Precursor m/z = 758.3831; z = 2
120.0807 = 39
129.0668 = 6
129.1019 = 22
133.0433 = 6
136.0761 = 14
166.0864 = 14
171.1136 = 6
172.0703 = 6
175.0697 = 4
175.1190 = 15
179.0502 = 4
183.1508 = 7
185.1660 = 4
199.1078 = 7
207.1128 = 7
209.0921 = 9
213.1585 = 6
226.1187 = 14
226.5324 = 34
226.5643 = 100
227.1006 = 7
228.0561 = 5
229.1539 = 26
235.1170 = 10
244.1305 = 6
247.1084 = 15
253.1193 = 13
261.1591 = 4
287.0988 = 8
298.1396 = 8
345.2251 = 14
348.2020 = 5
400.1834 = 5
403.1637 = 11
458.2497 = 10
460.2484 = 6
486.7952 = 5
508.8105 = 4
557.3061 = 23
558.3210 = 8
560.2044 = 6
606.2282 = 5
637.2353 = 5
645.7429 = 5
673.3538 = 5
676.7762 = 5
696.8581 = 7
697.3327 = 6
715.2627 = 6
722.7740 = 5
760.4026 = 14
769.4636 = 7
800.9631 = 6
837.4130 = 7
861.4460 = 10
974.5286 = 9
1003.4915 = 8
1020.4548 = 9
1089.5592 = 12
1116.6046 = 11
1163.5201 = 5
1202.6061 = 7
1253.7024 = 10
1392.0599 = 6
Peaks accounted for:
175.12	y1 +R
458.25	y3 +PW
1003.49	y8
1116.60	y9 +I
172.07	b2 +NG
287.10	b3 +D
400.18	b4 +I
120.08	immonium F
What it could be: {"NGDIIFVPSDPWR": 0.60}

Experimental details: The material is from Fervidobacterium changbaicum. The proteins were cleaved with trypsin. Which instrument? Orbitrap Exploris 480.